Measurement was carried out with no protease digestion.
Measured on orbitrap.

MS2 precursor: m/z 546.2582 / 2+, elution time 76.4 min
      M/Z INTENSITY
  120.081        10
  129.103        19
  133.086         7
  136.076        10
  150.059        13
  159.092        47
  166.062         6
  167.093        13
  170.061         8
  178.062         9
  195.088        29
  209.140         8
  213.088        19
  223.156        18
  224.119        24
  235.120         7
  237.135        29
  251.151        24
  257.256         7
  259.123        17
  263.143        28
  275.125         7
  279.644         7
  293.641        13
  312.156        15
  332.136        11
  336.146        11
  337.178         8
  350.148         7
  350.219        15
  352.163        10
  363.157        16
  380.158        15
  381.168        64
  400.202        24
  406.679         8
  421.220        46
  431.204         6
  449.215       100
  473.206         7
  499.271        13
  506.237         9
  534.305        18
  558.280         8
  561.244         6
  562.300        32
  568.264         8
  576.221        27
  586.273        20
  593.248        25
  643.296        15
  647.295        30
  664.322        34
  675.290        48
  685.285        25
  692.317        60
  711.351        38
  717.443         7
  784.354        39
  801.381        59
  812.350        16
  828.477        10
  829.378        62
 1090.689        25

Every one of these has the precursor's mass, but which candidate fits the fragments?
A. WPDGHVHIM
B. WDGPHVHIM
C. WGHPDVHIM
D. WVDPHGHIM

Answer C: WGHPDVHIM. Count of matched b and y ions: 7 for A, 7 for B, 9 for C and 5 for D.

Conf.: firm
Labelled peaks: 150.059: y1 | 159.092: Imm-W | 263.143: y2 | 312.156: internal PDV | 350.148: internal HPD | 350.219: internal VHI | 352.163: internal DVH | 363.157: b3-H2O | 381.168: b3 | 400.202: y3 | 449.215: internal HPDV | 499.271: y4 | 562.300: internal PDVHI | 593.248: b5 | 664.322: a6 | 692.317: b6 | 711.351: y6 | 801.381: a7 | 829.378: b7